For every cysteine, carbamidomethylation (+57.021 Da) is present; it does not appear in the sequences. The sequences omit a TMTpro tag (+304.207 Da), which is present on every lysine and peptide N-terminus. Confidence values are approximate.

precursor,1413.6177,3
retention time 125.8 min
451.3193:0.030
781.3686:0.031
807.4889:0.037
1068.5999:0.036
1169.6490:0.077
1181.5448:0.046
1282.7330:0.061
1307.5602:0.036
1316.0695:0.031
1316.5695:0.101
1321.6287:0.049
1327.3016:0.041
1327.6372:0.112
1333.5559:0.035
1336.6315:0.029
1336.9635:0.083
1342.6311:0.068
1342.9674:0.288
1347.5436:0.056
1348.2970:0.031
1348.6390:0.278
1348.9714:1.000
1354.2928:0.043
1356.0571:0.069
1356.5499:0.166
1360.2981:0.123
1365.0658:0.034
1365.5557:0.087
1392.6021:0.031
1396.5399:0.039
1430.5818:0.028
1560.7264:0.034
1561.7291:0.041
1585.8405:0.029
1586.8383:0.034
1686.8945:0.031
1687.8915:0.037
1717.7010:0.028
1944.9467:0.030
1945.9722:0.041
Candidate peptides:
- EQTGQM(+15.99)ADHLEGLS(+79.97)S(+79.97)DDEETSTDITNFNLEK 80%
- something unlisted 20%
Interpreted peaks:
y1	451.3193
y4	807.4889
y6	1068.5999
y7	1169.6490
y8	1282.7330
y11	1585.8405
y12	1686.8945
b8	1181.5448
b11	1560.7264
b11 isotope	1561.7291
y11 isotope	1586.8383
y12 isotope	1687.8915

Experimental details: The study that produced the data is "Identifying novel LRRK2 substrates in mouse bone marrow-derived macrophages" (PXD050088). Material from Mus musculus was analysed. Cells lysed in urea buffer, reduced, alkylated, digested with LysC and trypsin, TMTpro 16-plex labelled and pooled. Phosphopeptides enriched by sequential metal oxide affinity chromatography (SMOAC), basic reversed-phase fractionated, analysed on an Orbitrap Eclipse with HCD MS2 or SPS MS3. Recorded for this sample: material: bone marrow-derived macrophages. Digested with trypsin. Mass spectrometer Orbitrap Eclipse, fragmentation CID.